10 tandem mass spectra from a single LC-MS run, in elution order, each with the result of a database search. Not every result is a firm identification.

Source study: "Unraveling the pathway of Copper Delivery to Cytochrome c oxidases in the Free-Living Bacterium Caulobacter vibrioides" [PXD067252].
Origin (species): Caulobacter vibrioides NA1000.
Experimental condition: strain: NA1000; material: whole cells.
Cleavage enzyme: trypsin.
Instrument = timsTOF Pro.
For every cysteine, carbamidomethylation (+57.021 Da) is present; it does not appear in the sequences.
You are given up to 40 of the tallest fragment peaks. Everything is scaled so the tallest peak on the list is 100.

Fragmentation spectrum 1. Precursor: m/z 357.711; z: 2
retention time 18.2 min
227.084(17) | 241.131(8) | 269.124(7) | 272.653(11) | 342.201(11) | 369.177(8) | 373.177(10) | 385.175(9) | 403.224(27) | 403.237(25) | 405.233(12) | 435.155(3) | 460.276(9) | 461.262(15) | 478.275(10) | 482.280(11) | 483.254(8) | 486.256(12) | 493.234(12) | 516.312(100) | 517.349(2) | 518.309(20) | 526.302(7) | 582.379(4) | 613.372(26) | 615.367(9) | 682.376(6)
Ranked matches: unknown

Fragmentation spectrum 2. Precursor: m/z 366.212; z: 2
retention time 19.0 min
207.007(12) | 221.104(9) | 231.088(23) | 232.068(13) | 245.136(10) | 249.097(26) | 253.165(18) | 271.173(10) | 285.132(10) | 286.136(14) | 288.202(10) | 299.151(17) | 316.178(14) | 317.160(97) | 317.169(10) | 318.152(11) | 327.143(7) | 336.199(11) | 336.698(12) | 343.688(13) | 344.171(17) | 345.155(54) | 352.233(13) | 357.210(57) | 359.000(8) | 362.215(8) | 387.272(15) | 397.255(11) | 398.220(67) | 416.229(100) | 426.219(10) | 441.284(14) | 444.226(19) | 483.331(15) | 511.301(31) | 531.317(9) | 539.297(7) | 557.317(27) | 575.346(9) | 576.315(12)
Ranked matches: no peptide assigned

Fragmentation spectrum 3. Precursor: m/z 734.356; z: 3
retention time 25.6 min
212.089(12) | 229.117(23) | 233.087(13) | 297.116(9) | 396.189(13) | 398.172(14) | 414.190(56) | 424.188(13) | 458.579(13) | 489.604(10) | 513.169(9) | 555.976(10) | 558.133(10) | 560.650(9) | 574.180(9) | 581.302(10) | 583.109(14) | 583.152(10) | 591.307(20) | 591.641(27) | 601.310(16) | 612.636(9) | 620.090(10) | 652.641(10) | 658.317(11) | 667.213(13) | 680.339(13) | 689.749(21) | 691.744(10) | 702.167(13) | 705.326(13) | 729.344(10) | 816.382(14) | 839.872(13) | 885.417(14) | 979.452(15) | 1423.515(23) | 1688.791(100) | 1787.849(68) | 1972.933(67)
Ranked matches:
#1 VEGQVGGSEGTSYREGTFNVK [0.60]
Explained peaks: y15++ = 816.382, y16 = 1688.791, y17 = 1787.849, y19 = 1972.933, y19+++ = 658.317, b2 = 229.117, y5-NH3 = 591.307, y17-H2O++ = 885.417, b4-H2O = 396.189

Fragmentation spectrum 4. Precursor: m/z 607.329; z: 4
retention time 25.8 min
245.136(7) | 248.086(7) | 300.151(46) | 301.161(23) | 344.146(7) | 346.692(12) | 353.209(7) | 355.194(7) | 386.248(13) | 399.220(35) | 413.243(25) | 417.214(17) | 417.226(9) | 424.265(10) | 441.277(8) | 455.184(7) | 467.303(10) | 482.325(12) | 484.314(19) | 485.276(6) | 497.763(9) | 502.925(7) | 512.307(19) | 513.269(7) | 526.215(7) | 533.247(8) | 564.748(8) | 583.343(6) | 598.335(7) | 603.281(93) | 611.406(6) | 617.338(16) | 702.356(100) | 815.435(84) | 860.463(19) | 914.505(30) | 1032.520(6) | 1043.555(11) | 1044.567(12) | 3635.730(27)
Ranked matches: none found

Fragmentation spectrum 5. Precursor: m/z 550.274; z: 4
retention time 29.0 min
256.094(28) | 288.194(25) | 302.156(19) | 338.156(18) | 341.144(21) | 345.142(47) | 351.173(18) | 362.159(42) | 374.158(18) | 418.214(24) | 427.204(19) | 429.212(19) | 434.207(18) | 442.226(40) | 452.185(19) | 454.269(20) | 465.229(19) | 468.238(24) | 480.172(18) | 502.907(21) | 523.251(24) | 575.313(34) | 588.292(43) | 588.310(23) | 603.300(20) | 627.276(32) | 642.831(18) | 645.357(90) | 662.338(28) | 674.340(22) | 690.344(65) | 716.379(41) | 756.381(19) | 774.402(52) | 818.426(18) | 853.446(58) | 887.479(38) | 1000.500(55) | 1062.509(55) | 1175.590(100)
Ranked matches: none found
Several fragments fit a peptide of similar m/z: SHHALGANSFIEDKDTGELR, charge 4, m/z 550.02; its peaks: b3 = 362.159, y5 = 575.313, b6 = 603.300, b7 = 674.340, y6 = 690.344, y9 = 1062.509, y10 = 1175.590

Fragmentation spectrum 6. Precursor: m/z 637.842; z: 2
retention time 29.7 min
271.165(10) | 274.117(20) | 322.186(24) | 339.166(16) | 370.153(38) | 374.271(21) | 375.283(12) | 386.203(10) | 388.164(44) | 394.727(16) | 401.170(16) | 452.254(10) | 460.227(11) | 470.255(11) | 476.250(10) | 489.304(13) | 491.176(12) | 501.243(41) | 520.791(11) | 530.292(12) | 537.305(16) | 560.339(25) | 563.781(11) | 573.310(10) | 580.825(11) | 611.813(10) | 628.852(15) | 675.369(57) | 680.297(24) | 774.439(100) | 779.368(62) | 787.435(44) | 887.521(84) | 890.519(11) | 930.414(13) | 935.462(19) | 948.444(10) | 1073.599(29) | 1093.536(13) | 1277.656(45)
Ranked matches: no confident match

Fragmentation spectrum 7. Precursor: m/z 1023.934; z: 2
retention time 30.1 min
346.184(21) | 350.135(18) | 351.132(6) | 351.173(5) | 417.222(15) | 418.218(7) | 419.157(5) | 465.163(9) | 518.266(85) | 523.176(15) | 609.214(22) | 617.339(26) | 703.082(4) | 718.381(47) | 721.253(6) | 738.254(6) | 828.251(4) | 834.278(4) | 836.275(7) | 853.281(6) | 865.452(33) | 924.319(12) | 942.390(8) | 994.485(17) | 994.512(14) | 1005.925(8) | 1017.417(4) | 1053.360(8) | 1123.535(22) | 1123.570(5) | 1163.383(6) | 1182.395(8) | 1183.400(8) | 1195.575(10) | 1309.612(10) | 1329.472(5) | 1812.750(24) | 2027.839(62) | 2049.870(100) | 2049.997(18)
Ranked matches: not identified
Several fragments fit a peptide of similar m/z: YADNGSEDAEEFTVTANGR, charge 2, m/z 1023.43; its peaks: y3 = 346.184, b3 = 350.135, y4 = 417.222, y5 = 518.266, y6 = 617.339, y7 = 718.381, y8 = 865.452, y10 = 1123.535

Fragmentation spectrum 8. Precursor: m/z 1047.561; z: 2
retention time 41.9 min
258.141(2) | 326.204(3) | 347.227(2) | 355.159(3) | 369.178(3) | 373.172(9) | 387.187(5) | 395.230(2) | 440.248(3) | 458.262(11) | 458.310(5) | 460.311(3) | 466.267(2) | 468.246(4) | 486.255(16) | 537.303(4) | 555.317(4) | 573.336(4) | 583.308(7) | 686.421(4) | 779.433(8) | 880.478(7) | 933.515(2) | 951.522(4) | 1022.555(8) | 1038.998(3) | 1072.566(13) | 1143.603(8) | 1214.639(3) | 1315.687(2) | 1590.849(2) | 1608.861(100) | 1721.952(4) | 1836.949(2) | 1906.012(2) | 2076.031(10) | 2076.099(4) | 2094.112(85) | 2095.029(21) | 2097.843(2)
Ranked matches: no peptide assigned
Several fragments fit a peptide of similar m/z: TGVDLPPVTAAPSSDLNGLLR, charge 2, m/z 1047.06; its peaks: b4 = 373.172, y4 = 458.310, b5 = 486.255, b6 = 583.308, b8 = 779.433, b9 = 880.478, b11 = 1022.555

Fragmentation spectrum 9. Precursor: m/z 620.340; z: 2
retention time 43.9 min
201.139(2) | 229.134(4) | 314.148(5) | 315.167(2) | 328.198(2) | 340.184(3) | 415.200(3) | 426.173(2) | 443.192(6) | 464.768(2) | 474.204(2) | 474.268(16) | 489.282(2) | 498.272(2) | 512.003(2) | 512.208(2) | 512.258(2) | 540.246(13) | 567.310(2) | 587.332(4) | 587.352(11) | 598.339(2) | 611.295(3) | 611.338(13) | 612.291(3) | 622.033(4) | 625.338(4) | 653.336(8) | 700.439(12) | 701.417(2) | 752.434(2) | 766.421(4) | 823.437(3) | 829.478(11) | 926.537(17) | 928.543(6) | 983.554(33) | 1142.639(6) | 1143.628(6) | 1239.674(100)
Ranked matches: not identified

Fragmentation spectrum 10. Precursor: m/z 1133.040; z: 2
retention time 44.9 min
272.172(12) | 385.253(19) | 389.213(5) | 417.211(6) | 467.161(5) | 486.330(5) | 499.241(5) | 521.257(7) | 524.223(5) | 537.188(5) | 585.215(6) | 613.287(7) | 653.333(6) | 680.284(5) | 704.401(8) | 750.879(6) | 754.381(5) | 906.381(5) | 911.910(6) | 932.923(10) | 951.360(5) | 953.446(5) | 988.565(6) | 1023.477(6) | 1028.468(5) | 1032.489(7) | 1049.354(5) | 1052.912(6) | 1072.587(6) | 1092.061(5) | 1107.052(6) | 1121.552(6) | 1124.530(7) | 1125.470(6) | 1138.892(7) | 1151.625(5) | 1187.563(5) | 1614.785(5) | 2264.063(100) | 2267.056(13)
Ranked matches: unknown